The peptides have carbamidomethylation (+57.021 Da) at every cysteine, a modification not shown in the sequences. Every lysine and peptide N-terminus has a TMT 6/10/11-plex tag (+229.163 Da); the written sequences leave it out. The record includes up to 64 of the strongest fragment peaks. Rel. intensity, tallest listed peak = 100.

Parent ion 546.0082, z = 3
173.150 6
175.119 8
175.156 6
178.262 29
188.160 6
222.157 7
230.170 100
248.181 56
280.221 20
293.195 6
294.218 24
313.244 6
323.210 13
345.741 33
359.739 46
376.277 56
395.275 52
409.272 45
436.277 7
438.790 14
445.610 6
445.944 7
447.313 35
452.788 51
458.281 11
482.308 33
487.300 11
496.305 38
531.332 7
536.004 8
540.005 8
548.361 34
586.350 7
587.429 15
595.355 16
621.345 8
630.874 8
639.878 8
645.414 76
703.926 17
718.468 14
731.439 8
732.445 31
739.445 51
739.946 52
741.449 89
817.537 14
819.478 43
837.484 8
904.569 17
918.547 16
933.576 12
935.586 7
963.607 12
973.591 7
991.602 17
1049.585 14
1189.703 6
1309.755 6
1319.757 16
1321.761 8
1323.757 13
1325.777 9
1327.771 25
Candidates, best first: {"KMVSSPTAK": 0.99}
Modifications: only the fixed ones; Calculated mass: 1634.9998 Da; Mass error: +1.8 ppm; Share of listed intensity explained: 54%; Bond coverage: 8 of 8; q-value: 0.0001; Order taken from the database: none
Fragment annotation: 230.170 is intact tag | 294.218 is b1 2+ | 323.210 is y4 2+ | 359.739 is b2 2+ | 376.277 is y1 | 409.272 is b3 2+ | 447.313 is y2 | 452.788 is b4 2+ | 487.300 is b5-H2O 2+ | 496.305 is b5 2+ | 531.332 is y3-NH3 | 540.005 is precursor-H2O 3+ | 548.361 is y3 | 586.350 is b7-H2O 2+ | 587.429 is b1 | 595.355 is b7 2+ | 630.874 is b8 2+ | 645.414 is y4 | 718.468 is b2 | 732.445 is y5 | 817.537 is b3 | 819.478 is y6 | 904.569 is b4 | 918.547 is y7 | 963.607 is a5 | 973.591 is b5-H2O | 991.602 is b5 | 1049.585 is y8 | 1189.703 is b7

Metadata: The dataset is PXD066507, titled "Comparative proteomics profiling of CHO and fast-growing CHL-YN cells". organism=Cricetulus griseus. Experimental condition: tmt channels: CHO-K1-IgG cells, CHL-YN-IgG cells, lung tissue (triplicates); fraction: 24. The digestion used trypsin. These are HCD spectra acquired on Orbitrap Fusion Lumos.